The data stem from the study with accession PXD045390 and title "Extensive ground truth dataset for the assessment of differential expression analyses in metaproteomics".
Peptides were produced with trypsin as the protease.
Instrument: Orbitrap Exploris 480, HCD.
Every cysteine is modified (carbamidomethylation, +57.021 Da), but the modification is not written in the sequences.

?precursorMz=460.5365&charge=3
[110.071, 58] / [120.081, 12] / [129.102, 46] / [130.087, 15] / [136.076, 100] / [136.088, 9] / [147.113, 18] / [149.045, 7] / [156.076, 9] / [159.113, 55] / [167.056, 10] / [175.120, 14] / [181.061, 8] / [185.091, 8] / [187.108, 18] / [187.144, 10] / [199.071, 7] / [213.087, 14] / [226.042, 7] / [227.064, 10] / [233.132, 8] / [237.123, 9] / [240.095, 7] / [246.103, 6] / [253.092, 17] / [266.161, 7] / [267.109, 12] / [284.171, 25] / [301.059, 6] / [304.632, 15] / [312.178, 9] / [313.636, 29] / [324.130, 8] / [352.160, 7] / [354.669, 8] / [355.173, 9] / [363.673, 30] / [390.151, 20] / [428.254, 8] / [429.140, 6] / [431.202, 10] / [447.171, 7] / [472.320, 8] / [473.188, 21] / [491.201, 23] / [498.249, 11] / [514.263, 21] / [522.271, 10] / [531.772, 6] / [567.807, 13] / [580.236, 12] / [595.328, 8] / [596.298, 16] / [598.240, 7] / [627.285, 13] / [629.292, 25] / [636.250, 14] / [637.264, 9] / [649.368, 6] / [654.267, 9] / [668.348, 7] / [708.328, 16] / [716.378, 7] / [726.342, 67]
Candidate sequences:
#1 DHHTYPDTEHK: 99%
Formula: C59H82N18O21; Monoisotopic mass: 1378.5902 Da; Mass error: -1.8 ppm; Share of listed intensity explained: 58%; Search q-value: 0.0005; Precursor neutral mass: 1378.588 Da; Cleavage: one end was not made by the enzyme; Order not shown by the fragments: D1-H2, T8-E9
Labelled peaks:
110.071  imm(H)
129.102  y1-H2O
130.087  y1-NH3
136.076  imm(Y)
147.113  y1
185.091  internal PD-CO
213.087  internal PD
246.103  b4²⁺
253.092  b2
266.161  y2-H2O
267.109  internal EH
284.171  y2
354.669  y6-H2O²⁺
363.673  y6²⁺
390.151  b3
473.188  b4-H2O
491.201  b4
514.263  y4
580.236  internal PDTEH
629.292  y5
636.250  b5-H2O
654.267  b5
708.328  y6-H2O
726.342  y6